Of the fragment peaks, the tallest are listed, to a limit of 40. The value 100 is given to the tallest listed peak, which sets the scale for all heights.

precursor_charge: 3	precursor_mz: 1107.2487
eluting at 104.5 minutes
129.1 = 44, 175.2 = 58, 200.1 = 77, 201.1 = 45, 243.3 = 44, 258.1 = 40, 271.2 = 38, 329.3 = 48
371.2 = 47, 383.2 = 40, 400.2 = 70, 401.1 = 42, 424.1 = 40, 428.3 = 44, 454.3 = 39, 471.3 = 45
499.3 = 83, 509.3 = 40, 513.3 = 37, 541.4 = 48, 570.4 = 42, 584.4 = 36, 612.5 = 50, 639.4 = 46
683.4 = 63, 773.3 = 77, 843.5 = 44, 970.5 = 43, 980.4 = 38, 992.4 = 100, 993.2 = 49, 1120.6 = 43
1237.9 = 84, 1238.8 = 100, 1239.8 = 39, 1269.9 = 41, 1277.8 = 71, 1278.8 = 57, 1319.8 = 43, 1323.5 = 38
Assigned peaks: b6 = 499.3; b3 = 200.1; y12 = 1277.8; b5 = 400.2; b8 = 683.4; y1 = 175.2; y12 iso1 = 1278.8; b7 = 612.5; y12 2+ = 639.4; y8 = 843.5; y25 2+ = 1269.9; b4 = 271.2
Call: AAGAEVLAVSLVTNLAAGM[Oxidation]TGEPLSHAEVLQAGR (confidence 0.90)
Modifications: oxidation on M19
Elemental formula: C142H239N41O48S
Calculated mass: 3318.7242 Da
Error: +0.0 ppm
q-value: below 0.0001
Species: Mycolicibacterium smegmatis
Neutral mass: 3318.724 Da

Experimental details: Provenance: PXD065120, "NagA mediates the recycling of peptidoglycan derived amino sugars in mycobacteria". In terms of species, the sample is from Mycolicibacterium smegmatis. Conditions of this sample: material: whole cells; medium: Middlebrook 7H9; time: mid-exponential phase (OD600 0.8); genotype: wild type. Peptides were produced with trypsin as the protease. Which instrument? Orbitrap Fusion. Fragment masses are of low resolution, good to about 0.5 m/z.